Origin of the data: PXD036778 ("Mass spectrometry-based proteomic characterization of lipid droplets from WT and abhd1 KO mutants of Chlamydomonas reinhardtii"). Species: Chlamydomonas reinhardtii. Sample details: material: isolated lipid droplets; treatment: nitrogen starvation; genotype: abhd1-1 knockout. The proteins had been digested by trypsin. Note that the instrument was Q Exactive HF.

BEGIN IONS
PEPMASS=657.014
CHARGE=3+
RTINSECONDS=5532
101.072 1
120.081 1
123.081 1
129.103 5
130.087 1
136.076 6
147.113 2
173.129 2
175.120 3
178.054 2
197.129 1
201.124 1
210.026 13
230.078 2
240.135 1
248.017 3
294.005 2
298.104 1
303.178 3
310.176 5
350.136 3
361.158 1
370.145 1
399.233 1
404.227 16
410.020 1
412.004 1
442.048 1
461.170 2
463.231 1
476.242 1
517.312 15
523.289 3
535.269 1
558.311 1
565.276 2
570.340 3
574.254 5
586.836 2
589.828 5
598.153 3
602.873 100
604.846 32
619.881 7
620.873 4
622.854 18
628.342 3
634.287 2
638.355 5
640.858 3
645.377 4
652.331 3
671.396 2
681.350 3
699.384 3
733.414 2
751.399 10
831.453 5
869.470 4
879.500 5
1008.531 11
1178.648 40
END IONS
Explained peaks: 147.11 [y1 +K]; 310.18 [y2 +Y]; 523.29 [y4 +NV]; 652.33 [y5 +E]; 751.40 [y6 +V]; 879.50 [y7 +K]; 1008.53 [y8 +E]; 1178.65 [y10 +AV]; 589.83 [y10^2+]; 201.12 [b2 +LS]; 129.10 [y1-H2O]; 130.09 [y1-NH3]; 173.13 [a2]; 350.14 [int(GEY)]; 101.07 [Imm-Q]; 136.08 [Imm-Y]
Candidate: LSQGEYIAVEKVENVYK
Assignment confidence: 99%
Not ruled out: n/a
Mods: none
Molecular formula: C89H141N21O29
Theoretical neutral mass: 1968.0204 Da
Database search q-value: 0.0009
From protein: Long-chain-fatty-acid--CoA ligase (CHLRE_03g182050v5, A8JH58)
Taxon: Chlamydomonas reinhardtii
Precursor neutral mass: 1968.020 Da
Stretches of unproven order: L1-S2, Q3-I7, A8-V9, N14-V15